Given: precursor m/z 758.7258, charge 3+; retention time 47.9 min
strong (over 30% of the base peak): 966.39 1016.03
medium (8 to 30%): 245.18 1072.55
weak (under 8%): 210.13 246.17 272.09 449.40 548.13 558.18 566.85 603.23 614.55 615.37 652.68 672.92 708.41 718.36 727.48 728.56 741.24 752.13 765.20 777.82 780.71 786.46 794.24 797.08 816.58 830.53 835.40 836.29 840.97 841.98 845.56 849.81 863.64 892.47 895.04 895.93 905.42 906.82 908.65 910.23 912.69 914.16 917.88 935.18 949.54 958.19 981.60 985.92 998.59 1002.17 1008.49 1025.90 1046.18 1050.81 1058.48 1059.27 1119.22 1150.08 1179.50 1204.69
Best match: DRVAATLPSDEELRDFDVLI
Confidence: 0.90
Modified residues: none
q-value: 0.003
Protein match: NADH dehydrogenase [ubiquinone] 1 beta subcomplex subunit 11, mitochondrial (ndub-11, O44509)
Position in protein: 162-181
Species: Caenorhabditis elegans
Observed mass: 2273.156 Da
Peak assignments:
y2	245.18
b7	727.48
b7 iso1	728.56
b17^2	966.39
y18^2	1002.17

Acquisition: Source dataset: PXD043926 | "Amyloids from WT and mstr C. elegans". Species sampled: Caenorhabditis elegans. Young adult worms homogenized in NP-40 lysis buffer, Benzonase-treated; insoluble pellet washed, amyloids recovered in water washes and salted out with 200 mM NaCl; trypsin and chymotrypsin digestion; Orbitrap Fusion Lumos LC-MS/MS. The sample: strain: N2; genotype: wild type; material: whole worms; time: young adult; extract: amyloid enrichment (water-recovered, NaCl-precipitated insoluble fraction). enzyme=trypsin. Acquired on Orbitrap Fusion Lumos with HCD. MS2 resolution: low (0.5 m/z tolerance).